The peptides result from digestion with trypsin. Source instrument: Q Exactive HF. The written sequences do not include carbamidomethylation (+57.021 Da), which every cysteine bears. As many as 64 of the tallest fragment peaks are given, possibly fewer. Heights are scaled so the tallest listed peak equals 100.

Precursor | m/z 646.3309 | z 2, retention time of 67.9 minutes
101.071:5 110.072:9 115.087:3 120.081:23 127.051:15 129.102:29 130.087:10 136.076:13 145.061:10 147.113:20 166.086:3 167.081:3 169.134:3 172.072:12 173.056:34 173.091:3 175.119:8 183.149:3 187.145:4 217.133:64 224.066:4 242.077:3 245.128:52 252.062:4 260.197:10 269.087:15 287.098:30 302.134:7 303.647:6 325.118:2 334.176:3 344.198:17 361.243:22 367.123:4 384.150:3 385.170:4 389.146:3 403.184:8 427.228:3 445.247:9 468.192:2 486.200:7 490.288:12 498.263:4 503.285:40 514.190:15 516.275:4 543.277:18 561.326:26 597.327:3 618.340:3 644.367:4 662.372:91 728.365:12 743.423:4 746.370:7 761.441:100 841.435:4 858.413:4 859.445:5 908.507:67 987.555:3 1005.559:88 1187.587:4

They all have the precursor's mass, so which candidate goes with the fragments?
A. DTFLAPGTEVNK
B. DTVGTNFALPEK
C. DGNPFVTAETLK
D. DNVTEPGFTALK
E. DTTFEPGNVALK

Which one? C, DGNPFVTAETLK. Matched ions (b and y): 1 for A, 1 for B, 13 for C, 2 for D and 2 for E.

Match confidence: very strong
Interpreted peaks: 147.113 = y1, 260.197 = y2, 361.243 = y3, 490.288 = y4, 561.326 = y5, 662.372 = y6, 761.441 = y7, 908.507 = y8, 1005.559 = y9, 503.285 = y9²⁺, 173.056 = b2, 287.098 = b3, 384.150 = b4, 129.102 = y1-H2O, 130.087 = y1-NH3, 644.367 = y6-H2O, 743.423 = y7-H2O, 987.555 = y9-H2O, 269.087 = b3-H2O, 367.123 = b4-NH3, 514.190 = b5-NH3, 145.061 = a2, 172.072 = int GN, 173.091 = int TA, 217.133 = int PF-CO, 245.128 = int PF, 302.134 = int TAE, 344.198 = int PFV, 403.184 = int TAET, 445.247 = int PFVT, 120.081 = imm. F